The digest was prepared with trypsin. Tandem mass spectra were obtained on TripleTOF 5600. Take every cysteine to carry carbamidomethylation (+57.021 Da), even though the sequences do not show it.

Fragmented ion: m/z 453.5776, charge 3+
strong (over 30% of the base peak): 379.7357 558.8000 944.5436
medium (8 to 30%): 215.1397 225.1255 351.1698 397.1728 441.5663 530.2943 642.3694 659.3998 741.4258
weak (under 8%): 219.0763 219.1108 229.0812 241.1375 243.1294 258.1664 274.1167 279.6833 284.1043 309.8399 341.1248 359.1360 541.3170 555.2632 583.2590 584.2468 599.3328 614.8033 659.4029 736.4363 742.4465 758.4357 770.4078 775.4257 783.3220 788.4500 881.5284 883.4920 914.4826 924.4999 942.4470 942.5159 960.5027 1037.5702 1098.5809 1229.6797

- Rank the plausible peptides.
  ELGDWVTNLRR
Conf.: 0.99

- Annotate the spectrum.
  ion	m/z
a2	215.14
b2-H2O	225.13
int(GDW)	359.14
y6(2+)	379.74
b4-H2O	397.17
y8(2+)	530.29
y4-NH3	541.32
y9(2+)	558.80
b5-H2O	583.26
y5-NH3	642.37
y5	659.40
y7	944.54
y9-H2O	1098.58
y10	1229.68